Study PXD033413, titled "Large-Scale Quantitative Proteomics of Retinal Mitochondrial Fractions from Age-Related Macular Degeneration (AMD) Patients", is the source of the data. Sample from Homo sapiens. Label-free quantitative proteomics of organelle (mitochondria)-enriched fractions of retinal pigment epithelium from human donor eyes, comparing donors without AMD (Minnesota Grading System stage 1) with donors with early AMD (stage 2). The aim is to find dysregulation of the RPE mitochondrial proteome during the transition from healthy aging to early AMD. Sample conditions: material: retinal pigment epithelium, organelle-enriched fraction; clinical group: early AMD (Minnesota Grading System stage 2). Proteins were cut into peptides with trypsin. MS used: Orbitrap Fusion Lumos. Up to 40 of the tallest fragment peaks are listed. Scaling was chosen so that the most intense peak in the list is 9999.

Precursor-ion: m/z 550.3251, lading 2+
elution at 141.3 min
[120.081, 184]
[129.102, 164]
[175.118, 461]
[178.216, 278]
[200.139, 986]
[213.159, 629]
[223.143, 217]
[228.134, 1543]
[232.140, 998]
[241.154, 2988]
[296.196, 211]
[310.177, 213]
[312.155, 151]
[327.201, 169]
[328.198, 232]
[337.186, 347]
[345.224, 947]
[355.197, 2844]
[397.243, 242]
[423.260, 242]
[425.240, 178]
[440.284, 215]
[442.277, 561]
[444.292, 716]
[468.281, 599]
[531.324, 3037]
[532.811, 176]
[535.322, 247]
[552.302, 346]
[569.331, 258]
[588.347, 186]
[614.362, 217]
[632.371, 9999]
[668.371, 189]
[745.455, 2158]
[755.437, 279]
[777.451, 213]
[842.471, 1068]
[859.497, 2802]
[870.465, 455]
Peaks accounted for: y1 (175.118) | internal IN-CO (200.139) | a2 (213.159) | b2-H2O (223.143) | internal IN (228.134) | y2 (232.140) | b2 (241.154) | a3 (327.201) | y3-NH3 (328.198) | b3-H2O (337.186) | y3 (345.224) | b3 (355.197) | a4 (440.284) | y4 (444.292) | b4 (468.281) | y5 (531.324) | b5-NH3 (552.302) | b5 (569.331) | y6-H2O (614.362) | y6 (632.371) | y7 (745.455) | y8-NH3 (842.471) | y8 (859.497)
Rank 1: [Formyl]-VINITSVLGR
Probability correct: 0.80
Alternative assignments: none
Measured neutral mass: 1098.636 Da